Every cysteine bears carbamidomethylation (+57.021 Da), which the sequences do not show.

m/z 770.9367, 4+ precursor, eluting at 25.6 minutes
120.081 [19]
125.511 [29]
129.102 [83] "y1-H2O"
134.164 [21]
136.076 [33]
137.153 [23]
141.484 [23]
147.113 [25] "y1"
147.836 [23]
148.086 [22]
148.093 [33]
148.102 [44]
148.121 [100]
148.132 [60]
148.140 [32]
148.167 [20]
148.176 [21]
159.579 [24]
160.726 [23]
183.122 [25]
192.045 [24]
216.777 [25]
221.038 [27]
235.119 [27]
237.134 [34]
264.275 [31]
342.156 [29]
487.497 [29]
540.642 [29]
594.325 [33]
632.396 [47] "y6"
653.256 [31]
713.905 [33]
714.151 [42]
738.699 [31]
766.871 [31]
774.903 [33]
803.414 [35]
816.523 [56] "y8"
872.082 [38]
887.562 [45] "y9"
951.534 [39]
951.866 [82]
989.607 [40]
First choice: TKPHVNVGTIGHVDHGKTTLTAAITTVLAK
Reliability: 60%
Alternative assignments: none
Precursor neutral mass: 3079.718 Da

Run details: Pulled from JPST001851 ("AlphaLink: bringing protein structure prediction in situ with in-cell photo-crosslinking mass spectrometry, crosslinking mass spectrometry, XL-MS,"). This one is from Escherichia coli. Sample details: run type: fraction series; strain: K12; material: cells; treatment: photo-leucine labelling and in-cell UV crosslinking; dose: 0.75 mM photo-leucine; time: 22 h growth; medium: M9 minimal medium with 0.2% glucose; extract: membrane fraction, crosslinked peptides enriched by SCX and SEC; fraction: SCX20_SEC6. Proteins were subjected to digestion with trypsin. The experiment used Orbitrap Fusion Lumos as its mass spectrometer.